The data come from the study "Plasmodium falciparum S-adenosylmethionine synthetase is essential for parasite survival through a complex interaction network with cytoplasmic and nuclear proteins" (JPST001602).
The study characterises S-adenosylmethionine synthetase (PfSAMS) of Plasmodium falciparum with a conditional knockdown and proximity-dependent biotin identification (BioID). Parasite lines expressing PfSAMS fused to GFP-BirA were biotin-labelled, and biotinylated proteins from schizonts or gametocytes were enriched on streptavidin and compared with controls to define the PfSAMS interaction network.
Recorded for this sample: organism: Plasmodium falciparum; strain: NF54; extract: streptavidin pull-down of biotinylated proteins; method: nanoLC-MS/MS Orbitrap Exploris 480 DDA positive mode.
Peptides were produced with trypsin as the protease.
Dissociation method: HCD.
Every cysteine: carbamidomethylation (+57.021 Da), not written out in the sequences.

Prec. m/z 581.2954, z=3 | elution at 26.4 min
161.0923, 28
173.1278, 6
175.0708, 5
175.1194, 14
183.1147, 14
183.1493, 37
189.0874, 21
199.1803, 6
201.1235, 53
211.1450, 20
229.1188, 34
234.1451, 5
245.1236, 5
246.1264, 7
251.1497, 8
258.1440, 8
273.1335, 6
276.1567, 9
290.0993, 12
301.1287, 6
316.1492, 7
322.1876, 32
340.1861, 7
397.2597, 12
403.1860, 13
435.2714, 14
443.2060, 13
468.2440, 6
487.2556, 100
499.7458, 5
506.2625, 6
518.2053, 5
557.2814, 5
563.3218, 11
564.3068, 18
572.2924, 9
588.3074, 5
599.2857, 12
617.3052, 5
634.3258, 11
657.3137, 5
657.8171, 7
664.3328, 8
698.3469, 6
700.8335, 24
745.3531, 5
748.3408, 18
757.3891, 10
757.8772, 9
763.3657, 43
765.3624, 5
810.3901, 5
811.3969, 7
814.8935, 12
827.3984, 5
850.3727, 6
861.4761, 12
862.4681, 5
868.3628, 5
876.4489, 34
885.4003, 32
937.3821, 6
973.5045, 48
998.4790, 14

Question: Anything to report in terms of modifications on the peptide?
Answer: Nope.

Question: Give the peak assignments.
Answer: a2 201.12, b2 229.12, y7 885.40, y12²⁺ 700.83, y6 748.34, y8 998.48, y7²⁺ 443.21, int DISS 403.19, int SSD 290.10, y14²⁺ 814.89, y13²⁺ 757.39, int DIS 316.15, y11²⁺ 13C 657.82, y11²⁺ 657.31, y5 588.31, y8²⁺ 499.75, y7-NH3 868.36

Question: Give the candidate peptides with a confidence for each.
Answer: IDISSDIIHCNNNVK (90%)
Further peaks fit a co-eluting peptide: STPLEQMVEK [z=2] - b2 189.09, y2 276.16, y4 506.26, y5 634.33, y6 763.37, y7 876.45, y8 973.50